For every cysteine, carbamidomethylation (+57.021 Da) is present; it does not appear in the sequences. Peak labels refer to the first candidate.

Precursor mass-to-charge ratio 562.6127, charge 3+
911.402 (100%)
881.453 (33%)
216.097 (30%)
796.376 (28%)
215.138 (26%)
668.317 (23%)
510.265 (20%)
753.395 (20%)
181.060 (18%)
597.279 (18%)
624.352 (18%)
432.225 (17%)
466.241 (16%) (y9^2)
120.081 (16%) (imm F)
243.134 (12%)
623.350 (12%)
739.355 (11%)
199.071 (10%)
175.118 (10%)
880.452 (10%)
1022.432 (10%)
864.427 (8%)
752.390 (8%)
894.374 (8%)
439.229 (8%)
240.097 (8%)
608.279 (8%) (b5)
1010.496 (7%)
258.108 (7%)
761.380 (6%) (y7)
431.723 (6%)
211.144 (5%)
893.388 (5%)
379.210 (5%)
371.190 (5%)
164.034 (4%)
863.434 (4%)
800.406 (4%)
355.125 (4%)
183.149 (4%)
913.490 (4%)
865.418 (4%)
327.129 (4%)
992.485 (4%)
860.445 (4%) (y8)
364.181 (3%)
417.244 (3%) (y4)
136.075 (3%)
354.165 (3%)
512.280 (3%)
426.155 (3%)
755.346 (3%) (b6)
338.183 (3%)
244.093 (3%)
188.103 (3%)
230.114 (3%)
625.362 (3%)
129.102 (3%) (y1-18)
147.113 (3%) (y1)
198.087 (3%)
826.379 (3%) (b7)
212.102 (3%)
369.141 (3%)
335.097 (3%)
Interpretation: EHLNNFAVDTQAQAK [probable]
PTMs: none; Theoretical neutral mass: 1684.8169 Da; Intensity explained: 10%; Bonds covered: 6 of 14

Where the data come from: Cleavage enzyme: trypsin. The fragmentation method was HCD, and the measurements were made on Q Exactive.